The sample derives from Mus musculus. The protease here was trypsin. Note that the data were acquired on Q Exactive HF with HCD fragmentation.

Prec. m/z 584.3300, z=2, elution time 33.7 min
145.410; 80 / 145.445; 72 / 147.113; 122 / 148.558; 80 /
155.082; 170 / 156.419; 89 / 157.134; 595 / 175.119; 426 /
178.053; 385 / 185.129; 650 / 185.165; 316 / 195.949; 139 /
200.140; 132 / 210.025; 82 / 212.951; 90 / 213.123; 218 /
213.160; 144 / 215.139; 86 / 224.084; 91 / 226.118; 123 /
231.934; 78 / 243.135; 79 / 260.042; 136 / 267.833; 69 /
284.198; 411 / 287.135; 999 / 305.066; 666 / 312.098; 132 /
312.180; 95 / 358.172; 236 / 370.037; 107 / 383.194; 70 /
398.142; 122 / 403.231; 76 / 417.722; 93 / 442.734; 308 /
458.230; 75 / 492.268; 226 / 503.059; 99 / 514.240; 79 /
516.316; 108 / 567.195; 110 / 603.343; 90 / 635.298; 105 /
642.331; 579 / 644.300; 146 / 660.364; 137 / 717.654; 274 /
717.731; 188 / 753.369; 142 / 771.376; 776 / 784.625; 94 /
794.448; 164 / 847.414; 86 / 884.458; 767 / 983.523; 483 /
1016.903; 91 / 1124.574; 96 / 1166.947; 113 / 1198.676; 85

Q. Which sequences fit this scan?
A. AIVLETTQHR
Conf.: secure, 99%
Not ruled out: n/a

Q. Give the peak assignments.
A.
157.134  a2
175.119  y1
185.129  b2
185.165  internal IV-CO
213.160  internal IV
215.139  internal LE-CO
243.135  internal LE
284.198  b3
312.180  y2
442.734  y7 2+
492.268  y8 2+
642.331  y5
753.369  y6-H2O
771.376  y6
884.458  y7
983.523  y8

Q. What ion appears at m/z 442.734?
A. The ion y7 2+ gives the peak at m/z 442.734; it corresponds to the last 7 residues (LETTQHR), charge 2+.

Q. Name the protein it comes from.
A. Fractalkine (Cx3cl1, O35188), residues 62 to 71.

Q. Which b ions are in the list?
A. b2 and b3.